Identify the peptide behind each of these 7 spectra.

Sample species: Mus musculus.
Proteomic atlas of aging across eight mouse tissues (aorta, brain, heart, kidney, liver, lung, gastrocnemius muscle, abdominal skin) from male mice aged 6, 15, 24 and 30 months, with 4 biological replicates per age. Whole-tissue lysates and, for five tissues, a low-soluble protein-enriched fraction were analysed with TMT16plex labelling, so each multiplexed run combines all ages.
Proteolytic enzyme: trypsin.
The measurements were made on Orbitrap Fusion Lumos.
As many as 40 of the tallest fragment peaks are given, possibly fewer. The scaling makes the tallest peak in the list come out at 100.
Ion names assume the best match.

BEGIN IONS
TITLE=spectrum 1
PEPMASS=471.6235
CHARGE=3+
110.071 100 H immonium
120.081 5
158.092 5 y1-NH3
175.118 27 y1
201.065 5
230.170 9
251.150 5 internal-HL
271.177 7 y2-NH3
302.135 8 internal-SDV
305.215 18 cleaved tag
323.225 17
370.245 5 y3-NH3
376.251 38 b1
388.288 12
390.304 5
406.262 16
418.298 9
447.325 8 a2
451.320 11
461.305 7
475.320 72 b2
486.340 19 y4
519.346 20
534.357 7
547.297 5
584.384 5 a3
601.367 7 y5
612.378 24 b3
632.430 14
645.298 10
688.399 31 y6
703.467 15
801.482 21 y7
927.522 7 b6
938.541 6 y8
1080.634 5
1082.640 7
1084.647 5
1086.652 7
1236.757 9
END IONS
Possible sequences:
#1 [+304.2071]-AVHLSDVVLR, probability 0.99
Mods: a TMTpro tag on the N-terminus | Molecular formula: C57[13C]7H110N16[15N]2O17 | Calculated mass: 1411.8472 Da | Precursor mass error: +1.0 ppm | Observed mass: 1411.849 Da

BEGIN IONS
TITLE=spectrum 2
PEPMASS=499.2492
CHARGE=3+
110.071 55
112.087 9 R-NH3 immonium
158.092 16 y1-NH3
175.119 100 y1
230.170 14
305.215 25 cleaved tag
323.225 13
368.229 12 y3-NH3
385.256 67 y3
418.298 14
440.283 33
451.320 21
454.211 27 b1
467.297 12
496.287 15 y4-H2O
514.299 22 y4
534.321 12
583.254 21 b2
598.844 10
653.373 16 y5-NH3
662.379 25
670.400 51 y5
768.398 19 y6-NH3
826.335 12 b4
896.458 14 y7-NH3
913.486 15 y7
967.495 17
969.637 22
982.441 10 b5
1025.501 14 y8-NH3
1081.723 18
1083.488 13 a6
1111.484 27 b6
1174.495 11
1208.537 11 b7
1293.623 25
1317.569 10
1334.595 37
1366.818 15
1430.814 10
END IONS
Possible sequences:
#1 [+304.2071]-C[+45.9877]EQDREPLR, probability 0.90
From protein: Pleckstrin homology domain-containing family A member 2 (Plekha2, Q9ERS5) | Observed mass: 1494.726 Da

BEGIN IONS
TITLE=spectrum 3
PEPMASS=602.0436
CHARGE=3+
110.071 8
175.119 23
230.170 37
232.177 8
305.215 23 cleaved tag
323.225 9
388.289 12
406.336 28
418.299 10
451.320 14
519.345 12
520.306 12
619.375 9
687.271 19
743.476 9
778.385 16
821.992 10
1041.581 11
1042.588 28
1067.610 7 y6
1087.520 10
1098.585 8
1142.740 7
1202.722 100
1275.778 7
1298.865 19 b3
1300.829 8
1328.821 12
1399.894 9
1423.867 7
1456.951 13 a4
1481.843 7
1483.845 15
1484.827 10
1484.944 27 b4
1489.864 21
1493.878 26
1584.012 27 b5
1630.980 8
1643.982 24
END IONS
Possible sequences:
#1 [+304.2071]-K[+304.2071]K[+304.2071]EWVTT, probability 0.90
Mods: a TMTpro tag on the N-terminus, a TMTpro tag on K1 and a TMTpro tag on K2 | Molecular formula: C65[13C]21H141N13[15N]6O21 | Calculated mass: 1803.1076 Da | Precursor mass error: +0.8 ppm | From protein: Acyl-coenzyme A synthetase ACSM3, mitochondrial (Acsm3, Q3UNX5) | Observed mass: 1803.109 Da

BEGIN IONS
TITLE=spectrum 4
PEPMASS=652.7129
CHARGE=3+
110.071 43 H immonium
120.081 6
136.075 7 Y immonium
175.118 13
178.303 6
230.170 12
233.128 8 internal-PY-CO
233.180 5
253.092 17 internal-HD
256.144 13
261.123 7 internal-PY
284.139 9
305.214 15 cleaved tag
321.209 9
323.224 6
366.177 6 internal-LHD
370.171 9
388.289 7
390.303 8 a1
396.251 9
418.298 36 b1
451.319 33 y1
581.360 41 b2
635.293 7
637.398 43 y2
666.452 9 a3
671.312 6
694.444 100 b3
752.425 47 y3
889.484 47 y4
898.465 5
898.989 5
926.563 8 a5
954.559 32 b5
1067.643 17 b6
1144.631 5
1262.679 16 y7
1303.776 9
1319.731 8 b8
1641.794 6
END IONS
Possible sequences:
#1 [+304.2071]-IYLPYLHDWK[+304.2071], probability 0.99
Mods: a TMTpro tag on the N-terminus and a TMTpro tag on K10 | Molecular formula: C84[13C]14H144N16[15N]4O21 | Calculated mass: 1955.1166 Da | Precursor mass error: +0.1 ppm | From protein: Tumor susceptibility gene 101 protein (Tsg101, Q61187) | Observed mass: 1955.117 Da

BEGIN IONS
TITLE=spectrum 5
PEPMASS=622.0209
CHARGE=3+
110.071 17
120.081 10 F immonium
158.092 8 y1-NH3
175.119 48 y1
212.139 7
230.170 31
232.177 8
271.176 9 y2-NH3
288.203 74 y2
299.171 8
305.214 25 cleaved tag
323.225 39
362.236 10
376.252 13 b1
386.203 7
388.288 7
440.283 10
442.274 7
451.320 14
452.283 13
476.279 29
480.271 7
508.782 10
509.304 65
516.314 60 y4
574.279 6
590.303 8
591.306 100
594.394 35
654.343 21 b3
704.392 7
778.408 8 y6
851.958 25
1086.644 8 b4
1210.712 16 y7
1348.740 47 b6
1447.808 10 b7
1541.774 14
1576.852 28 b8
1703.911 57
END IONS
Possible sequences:
#1 [+304.2071]-AYDK[+304.2071]FDVEIR, probability 0.99
Mods: a TMTpro tag on the N-terminus and a TMTpro tag on K4 | Molecular formula: C73[13C]14H136N16[15N]4O24 | Calculated mass: 1863.0387 Da | Precursor mass error: +1.1 ppm | From protein: Intermembrane lipid transfer protein VPS13C (Vps13c, Q8BX70) | Observed mass: 1863.041 Da

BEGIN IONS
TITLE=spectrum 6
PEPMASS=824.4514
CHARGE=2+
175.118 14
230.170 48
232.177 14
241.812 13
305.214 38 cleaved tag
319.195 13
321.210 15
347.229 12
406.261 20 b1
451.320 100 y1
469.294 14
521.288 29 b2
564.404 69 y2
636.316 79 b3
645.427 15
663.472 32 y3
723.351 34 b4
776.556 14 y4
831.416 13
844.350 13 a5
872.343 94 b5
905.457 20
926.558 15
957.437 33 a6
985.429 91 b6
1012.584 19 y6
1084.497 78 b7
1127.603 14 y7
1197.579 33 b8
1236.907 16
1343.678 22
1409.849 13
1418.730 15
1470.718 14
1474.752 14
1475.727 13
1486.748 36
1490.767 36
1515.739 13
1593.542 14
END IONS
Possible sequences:
#1 [+304.2071]-TDDSC[+45.9877]IVLK[+304.2071], probability 0.90
From protein: Armadillo repeat-containing protein 8 (Armc8, Q9DBR3) | Observed mass: 1646.888 Da

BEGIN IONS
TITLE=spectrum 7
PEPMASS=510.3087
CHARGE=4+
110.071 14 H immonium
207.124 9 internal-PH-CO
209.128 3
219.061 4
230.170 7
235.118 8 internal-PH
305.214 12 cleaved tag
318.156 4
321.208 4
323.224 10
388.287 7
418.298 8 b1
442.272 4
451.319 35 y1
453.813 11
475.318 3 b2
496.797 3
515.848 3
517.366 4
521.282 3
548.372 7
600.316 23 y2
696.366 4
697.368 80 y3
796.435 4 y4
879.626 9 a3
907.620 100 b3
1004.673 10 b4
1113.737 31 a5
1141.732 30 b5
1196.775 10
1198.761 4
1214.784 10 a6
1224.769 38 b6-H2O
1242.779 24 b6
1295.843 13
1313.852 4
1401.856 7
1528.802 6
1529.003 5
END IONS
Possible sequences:
#1 [+304.2071]-IGK[+304.2071]PHTVPC[+45.9877]K[+304.2071], probability 0.90
From protein: Small ribosomal subunit protein uS5 (Rps2, P25444) | Observed mass: 2037.206 Da